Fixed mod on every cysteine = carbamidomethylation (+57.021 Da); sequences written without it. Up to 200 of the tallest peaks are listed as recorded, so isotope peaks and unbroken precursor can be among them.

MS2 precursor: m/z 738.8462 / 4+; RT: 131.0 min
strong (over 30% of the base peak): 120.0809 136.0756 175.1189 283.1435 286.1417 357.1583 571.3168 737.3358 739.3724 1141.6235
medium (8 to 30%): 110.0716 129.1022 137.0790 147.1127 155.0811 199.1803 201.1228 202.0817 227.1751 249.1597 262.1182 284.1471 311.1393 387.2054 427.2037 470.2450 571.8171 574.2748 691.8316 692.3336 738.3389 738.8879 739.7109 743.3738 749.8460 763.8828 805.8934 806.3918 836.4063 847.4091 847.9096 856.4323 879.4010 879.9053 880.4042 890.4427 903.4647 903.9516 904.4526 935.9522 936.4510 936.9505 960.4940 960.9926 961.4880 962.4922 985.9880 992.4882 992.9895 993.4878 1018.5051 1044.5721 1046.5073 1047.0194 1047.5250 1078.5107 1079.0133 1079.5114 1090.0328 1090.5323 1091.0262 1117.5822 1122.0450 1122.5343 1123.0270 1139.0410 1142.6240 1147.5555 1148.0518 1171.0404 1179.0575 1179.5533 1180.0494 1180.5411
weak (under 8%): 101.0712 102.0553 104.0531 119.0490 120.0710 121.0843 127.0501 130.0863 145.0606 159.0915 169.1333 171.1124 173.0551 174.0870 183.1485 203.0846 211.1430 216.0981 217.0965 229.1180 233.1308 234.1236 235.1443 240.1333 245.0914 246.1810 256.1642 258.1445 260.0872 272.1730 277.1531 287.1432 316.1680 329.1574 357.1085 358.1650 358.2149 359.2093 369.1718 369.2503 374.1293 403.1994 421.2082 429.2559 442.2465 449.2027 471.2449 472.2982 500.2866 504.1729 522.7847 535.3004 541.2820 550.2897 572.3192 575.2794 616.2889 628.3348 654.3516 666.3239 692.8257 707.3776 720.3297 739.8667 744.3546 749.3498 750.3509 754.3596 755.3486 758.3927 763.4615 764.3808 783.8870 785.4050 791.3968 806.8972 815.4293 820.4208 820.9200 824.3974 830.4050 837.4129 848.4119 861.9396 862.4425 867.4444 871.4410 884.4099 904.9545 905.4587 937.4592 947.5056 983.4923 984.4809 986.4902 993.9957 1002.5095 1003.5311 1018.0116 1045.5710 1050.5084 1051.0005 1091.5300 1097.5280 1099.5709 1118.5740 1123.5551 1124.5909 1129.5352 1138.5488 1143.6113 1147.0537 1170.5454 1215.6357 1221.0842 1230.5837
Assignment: GDIYFNSGDLLM[Oxidation]IDRENFVYFHDR
ID confidence: very high, 99%
Other candidates: -
PTMs: oxidation on M12
Calculated mass: 2951.3548 Da
Explained intensity: 44%
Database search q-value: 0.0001
Protein match: Long-chain fatty acid transport protein 2 (Slc27a2, O35488)
Location: 457-480
Taxon: Mus musculus
Stretches of unproven order: G1-D2, G8-D9, R15-E16, H22-D23
Assigned peaks:
* 102.0553 = Imm-E
* 104.0531 = Imm-M
* 110.0716 = Imm-H
* 120.0809 = Imm-F
* 121.0843 = Imm-F 13C
* 136.0756 = Imm-Y
* 137.0790 = Imm-Y 13C
* 145.0606 = a_2
* 173.0551 = b_2
* 175.1189 = y_1
* 258.1445 = a_3
* 260.0872 = internal SGD
* 286.1417 = b_3
* 287.1432 = b_3 13C
* 369.1718 = y_5++
* 374.1293 = internal NSGD
* 421.2082 = a_4
* 427.2037 = y_3
* 449.2027 = b_4
* 574.2748 = y_4
* 575.2794 = y_4 13C
* 691.8316 = y_10++
* 692.3336 = y_10++ 13C
* 749.3498 = y_11++
* 749.8460 = y_11++ 13C
* 750.3509 = y_11++ 13C2
* 805.8934 = y_12++
* 806.3918 = y_12++ 13C
* 806.8972 = y_12++ 13C2
* 836.4063 = y_6
* 837.4129 = y_6 13C
* 847.4091 = y_13-CH4SO++
* 847.9096 = y_13-CH4SO++ 13C
* 848.4119 = y_13-CH4SO++ 13C2
* 879.4010 = y_13++
* 879.9053 = y_13++ 13C
* 880.4042 = y_13++ 13C2
* 903.9516 = y_14-CH4SO++
* 904.4526 = y_14-CH4SO++ 13C
* 904.9545 = y_14-CH4SO++ 13C2
* 905.4587 = y_14-CH4SO++ 13C3
* 935.9522 = y_14++
* 936.4510 = y_14++ 13C
* 936.9505 = y_14++ 13C2
* 937.4592 = y_14++ 13C3
* 960.4940 = y_15-CH4SO++
* 960.9926 = y_15-CH4SO++ 13C
* 961.4880 = y_15-CH4SO++ 13C2
* 983.4923 = y_7
* 992.4882 = y_15++
* 992.9895 = y_15++ 13C
* 993.4878 = y_15++ 13C2
* 993.9957 = y_15++ 13C3
* 1078.5107 = y_17++
* 1079.0133 = y_17++ 13C
* 1079.5114 = y_17++ 13C2
* 1090.0328 = y_18-CH4SO++
* 1090.5323 = y_18-CH4SO++ 13C
* 1091.0262 = y_18-CH4SO++ 13C2
* 1091.5300 = y_18-CH4SO++ 13C3
* 1097.5280 = y_8
* 1122.0450 = y_18++
* 1147.0537 = y_19-CH4SO++
* 1170.5454 = y_19-NH3++
* 1171.0404 = y_19-NH3++ 13C
* 1179.0575 = y_19++
* 1179.5533 = y_19++ 13C
* 1180.0494 = y_19++ 13C2
* 1180.5411 = y_19++ 13C3

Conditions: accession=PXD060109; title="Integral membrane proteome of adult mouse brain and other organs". Derived from Mus musculus. The protein sample was treated with trypsin for digestion.